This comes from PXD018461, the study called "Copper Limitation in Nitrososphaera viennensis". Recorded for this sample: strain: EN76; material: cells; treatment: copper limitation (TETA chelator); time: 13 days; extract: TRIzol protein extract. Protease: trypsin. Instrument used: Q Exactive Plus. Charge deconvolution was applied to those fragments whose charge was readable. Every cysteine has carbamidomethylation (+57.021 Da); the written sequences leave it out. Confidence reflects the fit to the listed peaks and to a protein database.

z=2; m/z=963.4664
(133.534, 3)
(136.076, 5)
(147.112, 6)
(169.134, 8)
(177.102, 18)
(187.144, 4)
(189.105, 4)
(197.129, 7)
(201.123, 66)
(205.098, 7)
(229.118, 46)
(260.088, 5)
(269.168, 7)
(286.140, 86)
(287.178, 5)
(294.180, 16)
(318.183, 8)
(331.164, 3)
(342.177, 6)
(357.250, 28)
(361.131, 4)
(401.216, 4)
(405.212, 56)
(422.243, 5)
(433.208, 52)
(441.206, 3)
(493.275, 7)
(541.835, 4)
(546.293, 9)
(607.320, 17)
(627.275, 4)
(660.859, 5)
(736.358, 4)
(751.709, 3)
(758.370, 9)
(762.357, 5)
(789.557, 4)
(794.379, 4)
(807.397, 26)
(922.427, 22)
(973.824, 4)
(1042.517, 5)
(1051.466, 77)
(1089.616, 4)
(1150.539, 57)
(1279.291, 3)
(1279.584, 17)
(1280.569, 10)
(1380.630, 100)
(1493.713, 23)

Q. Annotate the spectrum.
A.
147.112,y1 +K
294.180,y2 +F
422.243,y3 +Q
493.275,y4 +A
607.320,y5 +N
736.358,y6 +E
807.397,y7 +A
922.427,y8 +D
1051.466,y9 +E
1150.539,y10 +V
1279.584,y11 +E
1380.630,y12 +T
1493.713,y13 +L
229.118,b2 +DI
286.140,b3 +G
433.208,b4 +F
546.293,b5 +L
405.212,y3-NH3
758.370,b7-H2O
201.123,a2
177.102,int. GF-CO
205.098,int. GF
318.183,int. IGF

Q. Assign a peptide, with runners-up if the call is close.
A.
1. DIGFLTEVEDAENAQFK (0.90)

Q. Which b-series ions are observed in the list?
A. b2, b3, b4 and b5.

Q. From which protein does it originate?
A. DNA polymerase beta (polX, A0A060HHM4), residues 12 to 28.

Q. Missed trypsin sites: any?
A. Missed cleavages: none.

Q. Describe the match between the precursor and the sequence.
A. By calculation the m/z is 963.4600, which means an error of +6.6 ppm.